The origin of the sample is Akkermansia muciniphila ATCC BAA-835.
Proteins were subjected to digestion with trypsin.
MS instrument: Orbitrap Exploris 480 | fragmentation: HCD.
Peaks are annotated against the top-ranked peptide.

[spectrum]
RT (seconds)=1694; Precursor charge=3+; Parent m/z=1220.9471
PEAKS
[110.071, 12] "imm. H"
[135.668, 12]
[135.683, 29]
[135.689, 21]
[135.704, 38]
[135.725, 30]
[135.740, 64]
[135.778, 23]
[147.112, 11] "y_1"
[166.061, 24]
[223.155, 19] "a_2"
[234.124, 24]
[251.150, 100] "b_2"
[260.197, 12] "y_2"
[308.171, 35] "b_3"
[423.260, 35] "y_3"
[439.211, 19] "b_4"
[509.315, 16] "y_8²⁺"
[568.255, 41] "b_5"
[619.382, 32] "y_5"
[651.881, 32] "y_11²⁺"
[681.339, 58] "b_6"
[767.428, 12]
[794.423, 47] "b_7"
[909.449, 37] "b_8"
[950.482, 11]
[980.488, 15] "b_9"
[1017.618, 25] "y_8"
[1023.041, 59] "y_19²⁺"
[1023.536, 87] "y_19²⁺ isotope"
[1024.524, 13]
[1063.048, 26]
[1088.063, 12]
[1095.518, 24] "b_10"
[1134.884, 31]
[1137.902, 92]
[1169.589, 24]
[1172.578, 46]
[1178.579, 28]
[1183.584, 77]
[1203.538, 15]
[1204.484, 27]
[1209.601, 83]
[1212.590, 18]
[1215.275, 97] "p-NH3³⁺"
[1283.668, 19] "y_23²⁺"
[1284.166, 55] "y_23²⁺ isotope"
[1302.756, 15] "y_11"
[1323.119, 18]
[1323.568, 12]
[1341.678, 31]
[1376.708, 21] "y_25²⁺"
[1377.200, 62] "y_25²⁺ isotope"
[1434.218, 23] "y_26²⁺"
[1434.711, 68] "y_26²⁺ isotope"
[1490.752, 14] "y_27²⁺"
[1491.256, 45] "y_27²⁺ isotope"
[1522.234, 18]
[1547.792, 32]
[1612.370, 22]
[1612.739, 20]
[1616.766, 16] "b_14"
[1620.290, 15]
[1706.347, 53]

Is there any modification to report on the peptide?
Modifications to report: none.

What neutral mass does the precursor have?
3659.819 Da, obtained as 3 × (m/z − 1.00728).

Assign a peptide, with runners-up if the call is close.
1. LHGMELIDADKTYEPGAEVSSDLGDRKNPVYLK, probability 99%

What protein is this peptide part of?
Sulfatase (Amuc_0451, B2UNH7), residues 641 to 673.

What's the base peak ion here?
The identity of the m/z 251.150 peak is b_2: the first 2 residues (LH), charge 1+.

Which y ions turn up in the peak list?
y1, y2, y3, y5, y8, y11, y19, y23, y25, y26 and y27.

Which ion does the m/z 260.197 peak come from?
The peak at m/z 260.197 is assigned to y_2, which represents the last 2 residues (LK), charge 1+.